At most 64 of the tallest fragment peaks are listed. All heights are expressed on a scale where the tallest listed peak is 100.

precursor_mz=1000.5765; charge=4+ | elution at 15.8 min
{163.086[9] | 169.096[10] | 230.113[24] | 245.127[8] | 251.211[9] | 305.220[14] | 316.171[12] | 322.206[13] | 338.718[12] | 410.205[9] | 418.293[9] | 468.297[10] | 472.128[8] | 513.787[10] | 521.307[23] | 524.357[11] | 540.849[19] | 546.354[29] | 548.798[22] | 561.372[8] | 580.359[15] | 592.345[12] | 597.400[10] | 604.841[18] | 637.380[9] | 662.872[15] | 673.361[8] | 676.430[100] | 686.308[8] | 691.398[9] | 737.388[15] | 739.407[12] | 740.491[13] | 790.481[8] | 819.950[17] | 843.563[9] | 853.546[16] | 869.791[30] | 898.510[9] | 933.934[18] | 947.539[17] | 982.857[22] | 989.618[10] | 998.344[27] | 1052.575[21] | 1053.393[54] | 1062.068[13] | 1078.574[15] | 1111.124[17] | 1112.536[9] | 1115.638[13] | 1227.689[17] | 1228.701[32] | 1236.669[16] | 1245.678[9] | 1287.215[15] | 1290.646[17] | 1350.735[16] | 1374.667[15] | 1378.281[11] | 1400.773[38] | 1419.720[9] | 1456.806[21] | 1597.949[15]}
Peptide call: (+304.21)-LQPPSGTELPAFNPIVHPSAITQVLLLANPQK(+304.21)
Probability correct: 0.60
Could also be: none
Annotation: {"676.430": "y3 +PQK(+304.21)", "338.718": "y3^2", "790.481": "y4 +N", "418.293": "b1 +(+304.21)-L", "546.354": "b2 +Q", "1227.689": "b9", "1350.735": "b23^2", "1456.806": "b25^2 +VL", "1378.281": "y23-17^2", "410.205": "internal QPPS"}

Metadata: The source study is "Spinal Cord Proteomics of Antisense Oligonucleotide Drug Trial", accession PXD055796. The sample was obtained from Homo sapiens. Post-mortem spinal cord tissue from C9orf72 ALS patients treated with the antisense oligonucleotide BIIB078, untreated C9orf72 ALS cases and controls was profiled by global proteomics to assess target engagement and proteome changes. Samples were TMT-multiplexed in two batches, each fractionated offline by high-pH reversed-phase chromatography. Sample conditions: run type: fraction series; material: spinal cord tissue; extract: high-pH reversed-phase peptide fraction; fraction: 57. Proteolytic enzyme: trypsin. Which instrument and fragmentation? Orbitrap Astral and HCD.